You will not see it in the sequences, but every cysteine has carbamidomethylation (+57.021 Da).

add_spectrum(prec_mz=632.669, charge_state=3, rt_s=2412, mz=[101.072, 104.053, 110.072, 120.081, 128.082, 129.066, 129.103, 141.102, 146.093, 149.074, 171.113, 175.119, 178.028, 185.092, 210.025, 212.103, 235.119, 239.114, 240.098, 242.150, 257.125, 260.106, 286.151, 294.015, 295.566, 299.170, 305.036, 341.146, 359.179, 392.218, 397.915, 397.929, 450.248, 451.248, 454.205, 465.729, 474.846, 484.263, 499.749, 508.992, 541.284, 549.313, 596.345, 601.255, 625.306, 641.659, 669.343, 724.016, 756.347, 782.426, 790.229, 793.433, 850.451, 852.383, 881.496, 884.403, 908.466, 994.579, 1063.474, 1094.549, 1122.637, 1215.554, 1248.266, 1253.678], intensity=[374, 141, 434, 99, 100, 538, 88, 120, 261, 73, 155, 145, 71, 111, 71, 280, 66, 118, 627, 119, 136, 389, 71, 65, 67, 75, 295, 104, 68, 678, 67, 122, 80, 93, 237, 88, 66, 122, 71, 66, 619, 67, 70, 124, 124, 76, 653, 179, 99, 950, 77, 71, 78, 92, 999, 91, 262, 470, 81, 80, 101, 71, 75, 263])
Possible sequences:
* EQEKKMQIVLQGHATR: 90%
PTMs: none
Molecular formula: C80H138N26O25S
Explained intensity: 51%
From protein: Zinc finger protein 143 (ZNF143, P52747)
Taxon: Homo sapiens
Fragment annotation: y8 = 881.496, y7 = 782.426, y6 = 669.343, b2-H2O = 240.098, y5 = 541.284, y9 = 994.579, imm H = 110.072, internal-MQ = 260.106, imm Q = 101.072, y11 = 1253.678, y1 = 175.119, imm M = 104.053, y4 = 484.263, internal-QI = 242.150, y10 = 1122.637, internal-LQG = 299.170, b8-NH3^2 = 499.749

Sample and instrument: The biological material was derived from Homo sapiens. Experimental condition: strain: U2OS; material: cells; method: Q Exactive HF; fraction: F5. Fragmentation technique: HCD.